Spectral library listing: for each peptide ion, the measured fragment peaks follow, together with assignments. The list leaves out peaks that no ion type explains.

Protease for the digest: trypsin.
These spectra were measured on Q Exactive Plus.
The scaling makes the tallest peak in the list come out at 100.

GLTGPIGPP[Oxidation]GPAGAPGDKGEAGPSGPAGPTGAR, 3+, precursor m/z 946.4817
<pre>
> pic 1678.819 / 12 y19
> pic 1409.714 / 12 y16
> pic 1281.620 / 18 y15
> pic 1150.058 / 63 y27++
> pic 1121.547 / 100 y26++
> pic 1095.556 / 22 y13
> pic 1073.022 / 43 y25++
> pic 1024.518 / 33 y12
> pic 1016.495 / 19 y24++
> pic 987.986 / 17 y23++
> pic 967.496 / 29 y11
> pic 903.940 / 10 y21++
> pic 839.911 / 43 y19++
> pic 783.413 / 17 y9
> pic 726.391 / 21 y8
> pic 596.345 / 13 b7
> pic 578.331 / 17 b7-H2O
> pic 568.347 / 12 a7
> pic 558.302 / 15 y6
> pic 539.321 / 11 b6
> pic 521.309 / 16 b6-H2O
> pic 511.327 / 14 a6
> pic 493.240 / 11 internal-PP[Oxidation]GPAG
> pic 484.253 / 11 y11++
> pic 467.225 / 14 internal-P[Oxidation]GPAGA
> pic 426.236 / 16 b5
> pic 408.225 / 27 b5-H2O
> pic 398.242 / 9 a5
> pic 398.202 / 11 internal-PGDK
> pic 369.215 / 9 internal-LTGP
> pic 329.183 / 16 b4
> pic 325.188 / 12 internal-GPIG
> pic 311.172 / 28 b4-H2O
> pic 272.161 / 11 b3
> pic 268.166 / 22 internal-GPI
> pic 268.130 / 15 internal-GPP[Oxidation]
> pic 256.129 / 15 internal-TGP
> pic 211.145 / 10 internal-PI
> pic 183.150 / 54 internal-PI-CO
> pic 175.119 / 18 y1
> pic 171.113 / 26 b2
> pic 171.077 / 16 internal-P[Oxidation]G
> pic 155.082 / 57 internal-GP
> pic 143.118 / 33 a2
> pic 127.087 / 50 internal-GP-CO
> pic 86.097 / 25 imm. L/I
> pic 84.082 / 9 imm. K-NH3
</pre>
P(correct): 0.90